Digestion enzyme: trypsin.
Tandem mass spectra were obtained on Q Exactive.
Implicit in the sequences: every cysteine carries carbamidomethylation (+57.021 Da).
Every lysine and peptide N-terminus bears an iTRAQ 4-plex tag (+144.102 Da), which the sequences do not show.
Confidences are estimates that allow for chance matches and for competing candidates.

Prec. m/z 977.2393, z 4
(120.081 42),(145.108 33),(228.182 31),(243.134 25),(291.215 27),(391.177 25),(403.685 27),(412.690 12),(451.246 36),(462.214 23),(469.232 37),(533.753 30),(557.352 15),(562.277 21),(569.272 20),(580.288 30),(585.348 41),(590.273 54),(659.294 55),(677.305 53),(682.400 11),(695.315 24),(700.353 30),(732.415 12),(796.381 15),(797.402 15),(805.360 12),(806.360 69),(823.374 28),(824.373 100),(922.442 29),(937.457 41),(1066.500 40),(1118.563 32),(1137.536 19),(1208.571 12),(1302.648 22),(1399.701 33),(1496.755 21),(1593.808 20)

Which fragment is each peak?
{"imm F": 120.081, "cleaved tag": 145.108, "internal LE": 243.134, "y1": 291.215, "b2": 391.177, "y2": 451.246, "b3": 462.214, "y3-H2O": 562.277, "y3": 580.288, "internal PTNK": 585.348, "b4": 590.273, "b5-H2O": 659.294, "b5": 677.305, "internal PTNKP": 682.400, "y4": 695.315, "y11 2+": 700.353, "a6": 796.381, "y13 2+": 797.402, "y5-H2O": 805.360, "b6-H2O": 806.360, "y5": 823.374, "b6": 824.373, "y6": 922.442, "b7": 937.457, "b8": 1066.500, "y8": 1118.563, "b9": 1137.536, "b10": 1208.571, "y10": 1302.648, "y11": 1399.701, "y12": 1496.755, "y13": 1593.808}

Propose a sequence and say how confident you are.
{"MDAQSFLEAAASTNFPTNKPPPPSPVVQDECK": "99%"}

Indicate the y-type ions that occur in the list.
y1, y2, y3, y4, y5, y6, y8, y10, y11, y12 and y13.

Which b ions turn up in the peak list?
b2, b3, b4, b5, b6, b7, b8, b9 and b10.